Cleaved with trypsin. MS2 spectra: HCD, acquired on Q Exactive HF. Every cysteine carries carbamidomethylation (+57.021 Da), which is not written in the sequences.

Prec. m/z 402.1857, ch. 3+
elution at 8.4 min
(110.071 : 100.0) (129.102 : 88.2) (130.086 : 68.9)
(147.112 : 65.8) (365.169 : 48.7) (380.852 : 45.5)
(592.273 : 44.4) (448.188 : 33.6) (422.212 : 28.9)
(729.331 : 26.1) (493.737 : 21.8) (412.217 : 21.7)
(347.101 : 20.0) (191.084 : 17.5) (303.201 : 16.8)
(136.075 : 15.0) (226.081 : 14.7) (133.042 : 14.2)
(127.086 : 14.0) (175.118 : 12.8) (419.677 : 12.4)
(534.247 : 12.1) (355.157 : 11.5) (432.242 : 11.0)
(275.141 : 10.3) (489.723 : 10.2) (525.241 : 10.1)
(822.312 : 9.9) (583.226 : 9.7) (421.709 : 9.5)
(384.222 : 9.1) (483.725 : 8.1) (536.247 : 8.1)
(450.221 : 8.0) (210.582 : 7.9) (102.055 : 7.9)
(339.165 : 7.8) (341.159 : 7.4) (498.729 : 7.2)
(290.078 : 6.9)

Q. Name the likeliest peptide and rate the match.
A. M[Oxidation]ASGIHCEGVK [firm]

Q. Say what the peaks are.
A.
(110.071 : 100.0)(imm H) (129.102 : 88.2)(y1-H2O) (130.086 : 68.9)(y1-NH3)
(147.112 : 65.8)(y1) (365.169 : 48.7)(y6 2+) (380.852 : 45.5)(precursor-CH4SO 3+)
(592.273 : 44.4)(y5) (448.188 : 33.6)(unassigned) (422.212 : 28.9)(unassigned)
(729.331 : 26.1)(y6) (493.737 : 21.8)(y9 2+) (412.217 : 21.7)(b5-CH4SO)
(347.101 : 20.0)(internal CEG) (191.084 : 17.5)(a2) (303.201 : 16.8)(y3)
(136.075 : 15.0)(unassigned) (226.081 : 14.7)(unassigned) (133.042 : 14.2)(imm C(cam))
(127.086 : 14.0)(unassigned) (175.118 : 12.8)(unassigned) (419.677 : 12.4)(unassigned)
(534.247 : 12.1)(unassigned) (355.157 : 11.5)(unassigned) (432.242 : 11.0)(y4)
(275.141 : 10.3)(unassigned) (489.723 : 10.2)(unassigned) (525.241 : 10.1)(unassigned)
(822.312 : 9.9)(unassigned) (583.226 : 9.7)(unassigned) (421.709 : 9.5)(y7 2+)
(384.222 : 9.1)(unassigned) (483.725 : 8.1)(unassigned) (536.247 : 8.1)(unassigned)
(450.221 : 8.0)(y8 2+) (210.582 : 7.9)(unassigned) (102.055 : 7.9)(imm E)
(339.165 : 7.8)(unassigned) (341.159 : 7.4)(unassigned) (498.729 : 7.2)(unassigned)
(290.078 : 6.9)(internal CE)

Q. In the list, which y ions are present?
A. y1, y3, y4, y5, y6, y7, y8 and y9.

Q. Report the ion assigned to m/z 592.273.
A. mz=592.273; ion=y5; description=the last 5 residues (CEGVK), charge 1+

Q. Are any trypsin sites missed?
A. No missed sites.

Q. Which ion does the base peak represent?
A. m/z 110.071 represents imm H, namely the immonium ion of histidine.